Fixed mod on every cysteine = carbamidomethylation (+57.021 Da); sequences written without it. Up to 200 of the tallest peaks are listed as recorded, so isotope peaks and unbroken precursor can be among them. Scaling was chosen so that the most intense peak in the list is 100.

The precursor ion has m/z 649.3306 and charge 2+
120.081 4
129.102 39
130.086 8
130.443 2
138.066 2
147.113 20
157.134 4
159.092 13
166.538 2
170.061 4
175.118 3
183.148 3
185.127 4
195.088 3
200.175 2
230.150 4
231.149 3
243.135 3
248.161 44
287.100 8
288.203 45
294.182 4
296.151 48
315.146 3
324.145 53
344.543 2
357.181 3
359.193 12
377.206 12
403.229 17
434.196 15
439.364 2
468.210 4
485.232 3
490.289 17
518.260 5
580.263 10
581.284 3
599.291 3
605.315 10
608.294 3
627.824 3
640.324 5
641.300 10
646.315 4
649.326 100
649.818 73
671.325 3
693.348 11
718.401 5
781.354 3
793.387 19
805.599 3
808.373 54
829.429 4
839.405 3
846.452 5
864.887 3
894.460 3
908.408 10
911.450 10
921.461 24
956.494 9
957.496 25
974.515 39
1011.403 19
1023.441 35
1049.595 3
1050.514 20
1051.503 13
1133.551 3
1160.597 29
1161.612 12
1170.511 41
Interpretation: HWQQLDIETK
Assignment confidence: more likely than not, 65%
Could also be: HWQQLDLETK, less likely, 35%
These differ only by I and L, which have the same mass.
Measured neutral mass: 1296.647 Da
Peak annotations, assuming the first: 808.373 [b6]; 324.145 [b2]; 296.151 [a2]; 248.161 [y2]; 129.102 [y1-H2O]; 974.515 [y8]; 1160.597 [y9]; 957.496 [y8-NH3]; 921.461 [b7]; 1050.514 [b8]; 147.113 [y1]; 490.289 [y4]; 434.196 [b3-H2O]; 159.092 [Imm-W]; 377.206 [y3]; 359.193 [y3-H2O]; 693.348 [b5]; 580.263 [b4]; 605.315 [y5]; 130.086 [y1-NH3]; 718.401 [y6]; 846.452 [y7]; 640.324 [precursor-H2O++]; 230.150 [y2-H2O]; 829.429 [y7-NH3]; 1133.551 [b9-H2O]; 315.146 [internal-WQ]; 243.135 [internal-IE]

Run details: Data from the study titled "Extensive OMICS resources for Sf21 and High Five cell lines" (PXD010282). The study covers Spodoptera frugiperda and Trichoplusia ni. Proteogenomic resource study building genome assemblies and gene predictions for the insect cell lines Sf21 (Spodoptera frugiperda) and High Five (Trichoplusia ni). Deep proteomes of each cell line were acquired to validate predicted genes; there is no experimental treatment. Digestion of the proteins employed trypsin. Processing: isotope clusters collapsed and converted to charge 1; other peaks left as measured.